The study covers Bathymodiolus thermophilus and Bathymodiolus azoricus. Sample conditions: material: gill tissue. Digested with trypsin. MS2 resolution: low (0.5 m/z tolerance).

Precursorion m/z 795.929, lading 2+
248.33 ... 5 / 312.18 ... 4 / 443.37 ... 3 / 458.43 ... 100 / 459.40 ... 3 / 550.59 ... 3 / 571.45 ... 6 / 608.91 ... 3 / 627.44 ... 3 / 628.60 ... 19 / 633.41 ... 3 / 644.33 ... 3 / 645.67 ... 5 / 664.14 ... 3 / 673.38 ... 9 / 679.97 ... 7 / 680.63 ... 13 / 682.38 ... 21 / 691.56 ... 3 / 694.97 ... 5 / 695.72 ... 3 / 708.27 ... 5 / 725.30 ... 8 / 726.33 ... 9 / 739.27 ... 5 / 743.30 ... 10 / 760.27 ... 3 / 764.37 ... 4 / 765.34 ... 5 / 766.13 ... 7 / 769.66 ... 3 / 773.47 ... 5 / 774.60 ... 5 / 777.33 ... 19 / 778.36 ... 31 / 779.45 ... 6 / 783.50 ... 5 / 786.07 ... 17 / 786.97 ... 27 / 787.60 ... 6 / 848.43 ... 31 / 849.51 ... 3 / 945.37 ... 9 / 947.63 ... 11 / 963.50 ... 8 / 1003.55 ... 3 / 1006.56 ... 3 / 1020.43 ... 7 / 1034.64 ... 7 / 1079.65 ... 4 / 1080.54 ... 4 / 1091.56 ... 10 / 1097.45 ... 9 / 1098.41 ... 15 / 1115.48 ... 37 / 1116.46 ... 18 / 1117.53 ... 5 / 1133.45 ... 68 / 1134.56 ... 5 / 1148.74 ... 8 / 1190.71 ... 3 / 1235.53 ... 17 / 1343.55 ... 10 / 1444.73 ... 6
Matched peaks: y4 = 458.43, y5 = 571.45, y6 = 628.60, y8 = 848.43, y9 = 947.63, y10 = 1034.64, y11 = 1091.56, y12 = 1148.74, y13 = 1235.53, y14++ = 682.38, b4 = 443.37, b7 = 644.33, b8 = 743.30, b10 = 963.50, b11 = 1020.43, b12 = 1133.45, b14 = 1343.55, b15 = 1444.73, y7-H2O = 773.47, y14-H2O++ = 673.38, b8-H2O = 725.30, b8-NH3 = 726.33, b10-H2O = 945.37, b11-NH3 = 1003.55, b12-H2O = 1115.48, p-H2O++ = 786.97, y4 isotope = 459.40, y8 isotope = 849.51, b12 isotope = 1134.56
Call: INQSGGSVGYGIPITK
How sure: 99%
Modifications: none; Chemical formula: C70H115N19O23; Monoisotopic mass: 1589.8413 Da; Explained intensity: 66%; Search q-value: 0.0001; Order taken from the database: I1-N2, G9-Y10, P13-I14